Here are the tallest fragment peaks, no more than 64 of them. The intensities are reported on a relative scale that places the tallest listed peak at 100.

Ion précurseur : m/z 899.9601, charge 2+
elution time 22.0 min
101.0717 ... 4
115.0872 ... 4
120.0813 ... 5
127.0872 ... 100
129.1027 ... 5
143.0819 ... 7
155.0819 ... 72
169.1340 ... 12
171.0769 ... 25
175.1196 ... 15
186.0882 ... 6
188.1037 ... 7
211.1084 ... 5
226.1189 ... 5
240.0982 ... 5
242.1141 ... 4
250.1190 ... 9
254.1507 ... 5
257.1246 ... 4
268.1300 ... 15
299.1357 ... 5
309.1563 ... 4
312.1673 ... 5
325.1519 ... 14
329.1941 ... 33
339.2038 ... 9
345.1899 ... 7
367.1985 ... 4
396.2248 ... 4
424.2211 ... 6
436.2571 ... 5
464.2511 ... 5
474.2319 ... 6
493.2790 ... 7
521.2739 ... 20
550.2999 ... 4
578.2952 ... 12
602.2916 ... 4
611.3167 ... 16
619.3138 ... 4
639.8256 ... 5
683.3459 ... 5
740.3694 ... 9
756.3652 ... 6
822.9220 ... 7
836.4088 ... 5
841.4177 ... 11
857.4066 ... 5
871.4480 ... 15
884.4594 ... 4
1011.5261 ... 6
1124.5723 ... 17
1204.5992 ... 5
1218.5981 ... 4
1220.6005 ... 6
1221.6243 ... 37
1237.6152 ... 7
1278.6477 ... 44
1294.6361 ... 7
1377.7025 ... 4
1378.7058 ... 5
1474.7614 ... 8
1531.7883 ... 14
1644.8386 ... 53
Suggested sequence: GPP[Oxidation]GPVGPP[Oxidation]GLTGPAGEPGR
Confidence in the match: 75%
Observed mass: 1797.906 Da
Annotated peaks: 127.0872 [a2]; 143.0819 [int P[Oxidation]G-CO]; 155.0819 [b2]; 171.0769 [int P[Oxidation]G]; 175.1196 [y1]; 211.1084 [int PP[Oxidation]]; 226.1189 [int GPA]; 250.1190 [b3-H2O]; 254.1507 [int GPV]; 268.1300 [b3]; 312.1673 [y3-NH3]; 325.1519 [b4]; 329.1941 [y3]; 367.1985 [int P[Oxidation]GPV]; 424.2211 [int P[Oxidation]GPVG]; 464.2511 [int PP[Oxidation]GPV]; 493.2790 [a6]; 521.2739 [b6]; 550.2999 [a7]; 578.2952 [b7]; 611.3167 [y13++]; 639.8256 [y14++]; 683.3459 [y7]; 740.3694 [y8]; 822.9220 [y18++]; 841.4177 [y9]; 871.4480 [y19++]; 1011.5261 [y11]; 1124.5723 [y12]; 1204.5992 [y13-NH3]; 1221.6243 [y13]; 1278.6477 [y14]; 1474.7614 [y16]; 1531.7883 [y17]; 1644.8386 [y18]

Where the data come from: Sample organism: Homo sapiens. Sample details: material: articular cartilage; extract: deep zone. enzyme=trypsin. Instrument for these spectra: Q Exactive.